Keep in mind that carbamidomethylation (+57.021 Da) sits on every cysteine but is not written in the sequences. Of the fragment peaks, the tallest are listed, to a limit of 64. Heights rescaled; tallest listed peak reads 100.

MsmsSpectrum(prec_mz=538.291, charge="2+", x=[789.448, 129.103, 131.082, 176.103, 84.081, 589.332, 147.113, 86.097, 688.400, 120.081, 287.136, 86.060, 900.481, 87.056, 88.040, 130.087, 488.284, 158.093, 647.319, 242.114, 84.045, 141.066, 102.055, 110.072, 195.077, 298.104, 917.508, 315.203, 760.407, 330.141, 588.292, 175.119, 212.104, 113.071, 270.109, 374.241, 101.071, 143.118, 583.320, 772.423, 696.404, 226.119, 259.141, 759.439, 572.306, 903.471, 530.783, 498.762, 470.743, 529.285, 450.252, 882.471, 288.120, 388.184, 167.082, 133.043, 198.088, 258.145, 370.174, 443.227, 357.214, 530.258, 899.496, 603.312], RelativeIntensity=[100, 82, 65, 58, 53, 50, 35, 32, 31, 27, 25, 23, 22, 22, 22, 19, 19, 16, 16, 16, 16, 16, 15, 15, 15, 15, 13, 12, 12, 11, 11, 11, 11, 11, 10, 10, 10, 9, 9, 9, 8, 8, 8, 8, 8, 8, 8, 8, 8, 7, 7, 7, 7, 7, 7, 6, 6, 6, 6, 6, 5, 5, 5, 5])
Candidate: [+42.0106]-IMTALSIER
Confidence in the match: 0.90
Modifications: acetylation on the N-terminus
Formula: C46H82N12O15S
Calculated monoisotopic mass: 1074.5743 Da
Intensity explained: 26%
Neutral mass: 1074.567 Da
Peak identities:
immonium E-H2O 84.045
immonium L/I 86.097
immonium E 102.055
y1-NH3+ 158.093
y1+ 175.119
a2+ 259.141
b2+ 287.136
b3-H2O+ 370.174
b3+ 388.184
prec-H2O++ 529.285
b5+ 572.306
y6+ 688.400
b7+ 772.423
y7+ 789.448
y8-NH3+ 903.471

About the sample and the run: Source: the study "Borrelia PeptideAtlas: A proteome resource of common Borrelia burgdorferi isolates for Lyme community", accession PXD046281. This sample is of Borreliella burgdorferi origin. Conditions of this sample: run type: fraction series; strain: B31-5A4; extract: total proteome, high pH reversed-phase fractionation; fraction: fraction 10.